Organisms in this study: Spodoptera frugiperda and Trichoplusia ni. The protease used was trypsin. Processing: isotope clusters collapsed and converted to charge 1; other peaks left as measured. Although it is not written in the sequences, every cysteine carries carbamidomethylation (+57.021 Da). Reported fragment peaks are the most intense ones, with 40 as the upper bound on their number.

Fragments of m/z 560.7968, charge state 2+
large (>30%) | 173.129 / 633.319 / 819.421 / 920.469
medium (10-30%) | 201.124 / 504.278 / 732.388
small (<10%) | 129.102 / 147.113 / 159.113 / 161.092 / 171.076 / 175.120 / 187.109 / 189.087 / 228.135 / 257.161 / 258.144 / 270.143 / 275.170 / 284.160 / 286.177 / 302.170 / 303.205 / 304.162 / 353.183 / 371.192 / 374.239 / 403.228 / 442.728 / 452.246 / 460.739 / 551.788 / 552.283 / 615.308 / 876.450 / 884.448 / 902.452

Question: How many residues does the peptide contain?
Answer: The peptide has 10 residues.

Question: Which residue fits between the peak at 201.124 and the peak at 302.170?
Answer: For a gap of 101.046, the match is threonine (T), with residue mass 101.048.

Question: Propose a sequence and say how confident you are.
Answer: SITSVETVER
Confidence: 99%

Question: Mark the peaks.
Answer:
- 159.113: internal SV-CO
- 161.092: internal TS-CO
- 171.076: internal TS-H2O
- 173.129: a_2
- 175.120: y_1
- 187.109: internal SV
- 189.087: internal TS
- 201.124: b_2
- 284.160: b_3-H2O
- 302.170: b_3
- 304.162: y_2
- 371.192: b_4-H2O
- 403.228: y_3
- 460.739: y_8(2+)
- 504.278: y_4
- 551.788: p-H2O(2+)
- 552.283: p-NH3(2+)
- 615.308: y_5-H2O
- 633.319: y_5
- 732.388: y_6
- 819.421: y_7
- 902.452: y_8-H2O
- 920.469: y_8